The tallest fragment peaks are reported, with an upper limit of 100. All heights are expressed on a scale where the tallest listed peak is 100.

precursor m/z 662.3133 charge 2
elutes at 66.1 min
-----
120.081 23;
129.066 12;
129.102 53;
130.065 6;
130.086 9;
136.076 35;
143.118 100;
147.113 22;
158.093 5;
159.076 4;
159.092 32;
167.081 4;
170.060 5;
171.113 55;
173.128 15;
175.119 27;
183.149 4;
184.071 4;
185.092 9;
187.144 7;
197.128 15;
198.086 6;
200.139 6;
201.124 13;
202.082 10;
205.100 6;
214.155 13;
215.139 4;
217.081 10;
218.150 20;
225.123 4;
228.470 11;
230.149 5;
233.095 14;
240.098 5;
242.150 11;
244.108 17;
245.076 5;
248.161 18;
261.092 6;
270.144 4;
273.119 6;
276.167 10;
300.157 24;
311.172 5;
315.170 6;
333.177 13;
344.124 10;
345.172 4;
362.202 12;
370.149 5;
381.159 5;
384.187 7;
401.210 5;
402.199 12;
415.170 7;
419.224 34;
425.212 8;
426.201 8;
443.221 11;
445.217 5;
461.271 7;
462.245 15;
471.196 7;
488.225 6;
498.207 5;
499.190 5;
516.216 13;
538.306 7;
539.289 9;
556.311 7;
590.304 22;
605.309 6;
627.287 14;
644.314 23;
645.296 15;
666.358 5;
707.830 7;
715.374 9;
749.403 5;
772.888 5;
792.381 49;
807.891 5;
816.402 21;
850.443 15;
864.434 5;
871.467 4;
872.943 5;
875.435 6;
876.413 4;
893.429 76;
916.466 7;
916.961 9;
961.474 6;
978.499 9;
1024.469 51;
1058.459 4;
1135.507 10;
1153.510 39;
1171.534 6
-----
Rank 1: GIEMTMAQWTR
Match confidence: very strong
PTMs: none; Calculated mass: 1322.6111 Da; Explained intensity: 42%; Bond coverage: 8 of 10; From protein: Lysine-specific demethylase 2A (KDM2A, Q9Y2K7); Order not fixed by the main ion series: G1-I2, M6-A7
Identified fragments:
- 143.12: a2
- 158.09: y1-17
- 159.09: immonium W
- 171.11: b2
- 175.12: y1
- 205.10: internal MT-28
- 233.10: internal MT
- 261.09: internal EM
- 276.17: y2
- 300.16: b3
- 445.22: y3-17
- 462.25: y3
- 590.30: y4
- 644.31: y5-17
- 792.38: y6
- 893.43: y7
- 1024.47: y8
- 1135.51: y9-18
- 1153.51: y9
Probable second peptide in the scan: QISNLQQSISDAEQRGENALKDAK, 4+, precursor 661.59. Ions: y1 147.11, y2 218.15, b2 242.15, y3 333.18, b4 443.22, y4 461.27, b5 556.31

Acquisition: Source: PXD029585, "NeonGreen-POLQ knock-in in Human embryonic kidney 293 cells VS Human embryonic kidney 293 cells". Sample organism: Homo sapiens. Experimental condition: strain: HEK-293T; material: nuclear extract; extract: mNeonGreen-Trap immunoprecipitation. Digestion: trypsin. The peptide ions were fragmented by HCD; the mass spectrometer was Orbitrap Exploris 480.